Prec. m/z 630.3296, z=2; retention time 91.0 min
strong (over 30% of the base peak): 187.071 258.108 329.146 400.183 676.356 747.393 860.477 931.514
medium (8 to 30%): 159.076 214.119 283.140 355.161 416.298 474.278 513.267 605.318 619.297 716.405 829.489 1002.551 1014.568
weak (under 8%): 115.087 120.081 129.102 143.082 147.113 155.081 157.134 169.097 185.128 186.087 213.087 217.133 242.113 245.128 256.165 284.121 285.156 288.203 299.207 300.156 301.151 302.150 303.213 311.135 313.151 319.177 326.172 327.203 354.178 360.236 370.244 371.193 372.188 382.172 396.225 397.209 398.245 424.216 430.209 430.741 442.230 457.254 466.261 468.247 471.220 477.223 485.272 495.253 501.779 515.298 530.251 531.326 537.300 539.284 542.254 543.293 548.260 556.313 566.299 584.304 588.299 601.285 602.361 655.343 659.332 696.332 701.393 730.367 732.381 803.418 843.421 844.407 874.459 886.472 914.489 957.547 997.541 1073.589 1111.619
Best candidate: DAAAALAAMNGRK - firm
Mods: none
Formula: C51H90N18O17S
Mass error: -0.4 ppm
Explained intensity: 72%
Cleavages seen: 11 of 12
From protein: Nucleolysin TIAR (TIAL1, Q01085)
Neutral mass: 1258.645 Da
Annotation: int(AA-28) = 115.087; y1-18 = 129.102; int(AA) = 143.082; y1 = 147.113; int(AL-28) = 157.134; a2 = 159.076; int(AL) = 185.128; b2 = 187.071; int(AAA) = 214.119; int(AAL) = 256.165; b3 = 258.108; int(AAAA) = 285.156; a4 = 301.151; y2 = 303.213; b4-18 = 311.135; int(AAAL) = 327.203; b4 = 329.146; y3 = 360.236; a5 = 372.188; b5-18 = 382.172; b5 = 400.183; y8^2 = 430.741; y4-17 = 457.254; y9^2 = 466.261; y4 = 474.278; a6 = 485.272; b6-18 = 495.253; y10^2 = 501.779; b6 = 513.267; y11^2 = 537.300; a7 = 556.313; b7-18 = 566.299; b7 = 584.304; y5 = 605.318; b8 = 655.343; y6-17 = 659.332; y6 = 676.356; y7-17 = 730.367; y7 = 747.393; y8 = 860.477; y9-17 = 914.489; y9 = 931.514; y10 = 1002.551; y11 = 1073.589

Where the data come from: The origin of the sample is Homo sapiens. Conditions of this sample: strain: HEK293T; material: cells; method: Q Exactive, data-dependent MS/MS. Protein digestion was performed with trypsin. Precursors were fragmented using HCD.